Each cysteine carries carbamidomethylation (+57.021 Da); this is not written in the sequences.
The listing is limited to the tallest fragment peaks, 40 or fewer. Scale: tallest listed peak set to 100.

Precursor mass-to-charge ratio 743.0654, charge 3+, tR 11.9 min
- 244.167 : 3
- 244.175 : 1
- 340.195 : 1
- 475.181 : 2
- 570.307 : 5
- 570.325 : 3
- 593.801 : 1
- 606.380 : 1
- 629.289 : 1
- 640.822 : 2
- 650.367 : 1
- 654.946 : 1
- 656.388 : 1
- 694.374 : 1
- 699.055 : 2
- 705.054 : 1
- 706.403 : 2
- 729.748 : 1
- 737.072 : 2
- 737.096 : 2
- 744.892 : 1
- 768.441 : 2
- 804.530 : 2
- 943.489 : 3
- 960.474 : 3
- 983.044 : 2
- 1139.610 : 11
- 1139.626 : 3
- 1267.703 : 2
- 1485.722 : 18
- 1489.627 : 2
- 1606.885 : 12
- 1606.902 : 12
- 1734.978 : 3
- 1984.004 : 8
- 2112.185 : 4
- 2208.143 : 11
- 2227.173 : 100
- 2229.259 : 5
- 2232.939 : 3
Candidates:
  DFTEKPLEKPVSSYKPHPK, probability 99%
Molecular formula: C103H159N25O30 | Calculated mass: 2226.1685 Da | Precursor mass error: +2.6 ppm | Intensity explained: 63% | Cleavages seen: 9 of 18 | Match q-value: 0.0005 | Measured neutral mass: 2226.174 Da
Marked peaks: 244.167: y2, 606.380: y5, 943.489: y8, 1139.626: y10, 570.307: y10++, 1267.703: y11, 1606.902: y14, 1734.978: y15, 983.044: y17++, 2112.185: y18, 960.474: b8, 1984.004: b17, 475.181: b4-H2O, 737.072: precursor-H2O+++, 2227.173: precursor

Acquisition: Digestion enzyme: trypsin. For these measurements the instrument was autoflex and fragmentation was done by CID.